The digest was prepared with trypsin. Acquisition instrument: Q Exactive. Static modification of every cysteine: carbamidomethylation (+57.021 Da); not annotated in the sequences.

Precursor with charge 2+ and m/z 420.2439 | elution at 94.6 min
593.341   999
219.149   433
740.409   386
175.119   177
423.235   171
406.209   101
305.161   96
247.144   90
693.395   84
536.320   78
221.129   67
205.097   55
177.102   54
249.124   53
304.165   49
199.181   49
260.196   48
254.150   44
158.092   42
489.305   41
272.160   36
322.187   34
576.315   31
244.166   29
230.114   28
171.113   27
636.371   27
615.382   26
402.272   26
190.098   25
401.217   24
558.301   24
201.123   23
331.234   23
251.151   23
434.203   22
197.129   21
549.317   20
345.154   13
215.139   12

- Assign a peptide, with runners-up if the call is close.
  VFGITFR
Chance of being right: 99%

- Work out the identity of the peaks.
  593.34: y5, 219.15: a2, 740.41: y6, 175.12: y1, 423.24: y3, 406.21: y3-NH3, 305.16: y2-NH3, 247.14: b2, 536.32: y4, 221.13: int(TF-CO), 205.10: int(FG), 177.10: int(FG-CO), 249.12: int(TF), 304.17: b3, 254.15: int(GIT-H2O), 158.09: y1-NH3, 272.16: int(GIT), 322.19: y2, 576.32: y5-NH3, 171.11: int(GI), 197.13: int(IT-H2O), 215.14: int(IT)

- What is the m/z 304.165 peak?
  The peak at m/z 304.165 is b3: the first 3 residues (VFG), charge 1+.